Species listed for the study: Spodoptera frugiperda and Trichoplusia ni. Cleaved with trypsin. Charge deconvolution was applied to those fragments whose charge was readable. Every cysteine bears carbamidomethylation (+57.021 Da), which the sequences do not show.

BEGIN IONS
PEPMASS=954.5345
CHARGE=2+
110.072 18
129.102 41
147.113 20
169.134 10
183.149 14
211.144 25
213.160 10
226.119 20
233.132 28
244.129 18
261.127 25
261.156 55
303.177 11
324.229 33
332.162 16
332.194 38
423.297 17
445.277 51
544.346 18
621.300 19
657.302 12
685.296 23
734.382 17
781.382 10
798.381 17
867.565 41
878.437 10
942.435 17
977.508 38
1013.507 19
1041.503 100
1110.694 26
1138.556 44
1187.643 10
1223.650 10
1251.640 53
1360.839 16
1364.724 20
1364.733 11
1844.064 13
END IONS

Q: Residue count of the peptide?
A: Number of residues: 18.

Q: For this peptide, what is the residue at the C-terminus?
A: Lysine, i.e. K.

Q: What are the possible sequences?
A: M(+15.99)IASEHLSGVPLLVLANK [99%]

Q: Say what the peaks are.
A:
  110.072 immonium H
  129.102 y1-18
  147.113 y1
  183.149 int. PL-28
  211.144 int. PL
  213.160 int. LV
  233.132 a2
  244.129 y2-17
  261.127 b2
  261.156 y2
  324.229 int. PLL
  332.162 b3
  332.194 y3
  423.297 int. VPLL
  445.277 y4
  544.346 y5
  621.300 b6-64
  657.302 a6
  685.296 b6
  734.382 b7-64
  798.381 b7
  867.565 y8
  878.437 b9-64
  942.435 b9
  977.508 b10-64
  1013.507 a10
  1041.503 b10
  1110.694 y11
  1138.556 b11
  1187.643 b12-64
  1223.650 a12
  1251.640 b12
  1360.839 y13
  1364.724 b13

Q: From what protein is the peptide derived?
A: ADP-ribosylation factor-related protein 1 (LOC118267057, A0A2H1WD19, Spodoptera frugiperda), residues 118 to 135.

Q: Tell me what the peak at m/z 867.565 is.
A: mz=867.565; ion=y8; description=the last 8 residues (PLLVLANK), charge 1+